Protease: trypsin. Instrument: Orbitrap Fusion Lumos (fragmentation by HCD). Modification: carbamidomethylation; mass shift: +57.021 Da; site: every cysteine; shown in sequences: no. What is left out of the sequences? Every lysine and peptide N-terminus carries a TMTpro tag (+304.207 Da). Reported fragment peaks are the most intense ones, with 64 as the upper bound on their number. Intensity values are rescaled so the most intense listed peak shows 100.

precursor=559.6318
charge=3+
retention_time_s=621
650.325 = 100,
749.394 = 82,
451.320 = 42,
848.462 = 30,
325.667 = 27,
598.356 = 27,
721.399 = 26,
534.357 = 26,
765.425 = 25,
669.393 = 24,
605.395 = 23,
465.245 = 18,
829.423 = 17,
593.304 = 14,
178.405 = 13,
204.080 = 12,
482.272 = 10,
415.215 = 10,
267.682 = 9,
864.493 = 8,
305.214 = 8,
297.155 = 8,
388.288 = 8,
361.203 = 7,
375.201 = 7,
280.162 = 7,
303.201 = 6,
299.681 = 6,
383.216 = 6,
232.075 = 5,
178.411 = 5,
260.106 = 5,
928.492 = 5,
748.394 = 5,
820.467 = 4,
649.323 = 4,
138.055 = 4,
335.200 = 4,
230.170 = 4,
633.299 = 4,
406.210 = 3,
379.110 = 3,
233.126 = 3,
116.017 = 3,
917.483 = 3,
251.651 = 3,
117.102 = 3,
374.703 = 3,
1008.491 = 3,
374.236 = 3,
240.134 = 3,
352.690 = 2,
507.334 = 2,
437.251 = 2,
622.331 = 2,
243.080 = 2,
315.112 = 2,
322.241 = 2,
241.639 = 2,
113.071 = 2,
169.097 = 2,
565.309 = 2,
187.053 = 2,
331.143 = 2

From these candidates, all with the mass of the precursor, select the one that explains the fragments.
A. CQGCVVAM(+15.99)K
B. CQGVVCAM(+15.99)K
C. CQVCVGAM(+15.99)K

The answer is CQGVVCAM(+15.99)K, option B.

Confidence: 0.99
Peak assignments: internal CA-CO at 204.080 | internal CA at 232.075 | internal VC at 260.106 | y2-CH4SO 2+ at 267.682 | y2 2+ at 299.681 | y3-CH4SO 2+ at 303.201 | whole tag at 305.214 | internal VCA at 331.143 | y3 2+ at 335.200 | internal CAM(+15.99) at 379.110 | y4-CH4SO 2+ at 383.216 | y4 2+ at 415.215 | a1 at 437.251 | y1 at 451.320 | b1 at 465.245 | y2-CH4SO at 534.357 | a2 at 565.309 | b2 at 593.304 | y2 at 598.356 | y3-CH4SO at 605.395 | a3 at 622.331 | b3-NH3 at 633.299 | b3 at 650.325 | y3 at 669.393 | a4 at 721.399 | b4 at 749.394 | y4-CH4SO at 765.425 | a5 at 820.467 | y4 at 829.423 | b5 at 848.462 | y5-CH4SO at 864.493 | y5 at 928.492 | b6 at 1008.491